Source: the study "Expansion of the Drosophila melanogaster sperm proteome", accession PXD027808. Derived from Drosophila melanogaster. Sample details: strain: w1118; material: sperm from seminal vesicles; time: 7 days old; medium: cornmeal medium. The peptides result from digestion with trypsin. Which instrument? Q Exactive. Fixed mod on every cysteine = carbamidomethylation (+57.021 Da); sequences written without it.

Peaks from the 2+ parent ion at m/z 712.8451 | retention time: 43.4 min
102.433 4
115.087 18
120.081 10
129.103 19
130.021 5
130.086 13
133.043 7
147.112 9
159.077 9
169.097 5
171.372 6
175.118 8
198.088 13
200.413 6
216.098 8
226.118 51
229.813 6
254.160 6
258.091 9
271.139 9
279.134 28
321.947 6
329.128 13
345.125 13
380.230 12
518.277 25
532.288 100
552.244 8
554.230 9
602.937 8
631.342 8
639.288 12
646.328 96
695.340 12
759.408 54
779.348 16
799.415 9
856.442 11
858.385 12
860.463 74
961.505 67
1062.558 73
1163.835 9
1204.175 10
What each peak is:
mz,ion
532.288,y4
646.328,y5
860.463,y7
1062.558,y9
961.505,y8
759.408,y6
279.134,y2
345.125,b4-H2O
198.088,b3-H2O
159.077,b2
216.098,b3
254.160,internal PR
Putative peptide: GTGM[Oxidation]TTTINPRPY (99%)
Mods: oxidation on M4 | Precursor mass error: -0.6 ppm | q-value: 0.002